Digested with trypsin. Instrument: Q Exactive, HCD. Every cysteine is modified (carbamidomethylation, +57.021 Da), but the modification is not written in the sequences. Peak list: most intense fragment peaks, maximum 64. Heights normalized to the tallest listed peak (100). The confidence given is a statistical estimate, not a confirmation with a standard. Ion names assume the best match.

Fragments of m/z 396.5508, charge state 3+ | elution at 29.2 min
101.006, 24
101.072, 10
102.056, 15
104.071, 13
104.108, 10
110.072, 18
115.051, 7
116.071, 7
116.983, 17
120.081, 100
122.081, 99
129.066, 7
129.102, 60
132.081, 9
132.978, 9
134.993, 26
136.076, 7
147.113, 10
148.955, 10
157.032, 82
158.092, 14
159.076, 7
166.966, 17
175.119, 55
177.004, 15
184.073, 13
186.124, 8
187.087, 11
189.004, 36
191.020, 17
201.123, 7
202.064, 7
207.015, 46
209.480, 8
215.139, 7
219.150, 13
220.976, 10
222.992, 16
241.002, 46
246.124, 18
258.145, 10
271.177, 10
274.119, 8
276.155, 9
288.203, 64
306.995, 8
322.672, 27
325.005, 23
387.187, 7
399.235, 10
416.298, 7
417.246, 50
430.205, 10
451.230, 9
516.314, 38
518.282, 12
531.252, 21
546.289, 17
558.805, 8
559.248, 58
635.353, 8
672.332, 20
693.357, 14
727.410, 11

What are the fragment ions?
175.119 y1+ | 288.203 y2+ | 417.246 y3+ | 516.314 y4+ | 558.805 y9++ | 159.076 b2+ | 158.092 b3++ | 430.205 b4+ | 559.248 b5+ | 672.332 b6+ | 271.177 y2-NH3+ | 399.235 y3-H2O+ | 531.252 a5+ | 102.056 imm(E)

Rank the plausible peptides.
ASRDEIVELR, 0.99

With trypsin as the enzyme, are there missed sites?
Missed after R3; count 1.

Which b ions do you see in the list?
b2, b3, b4, b5 and b6.

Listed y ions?
y1, y2, y3, y4 and y9.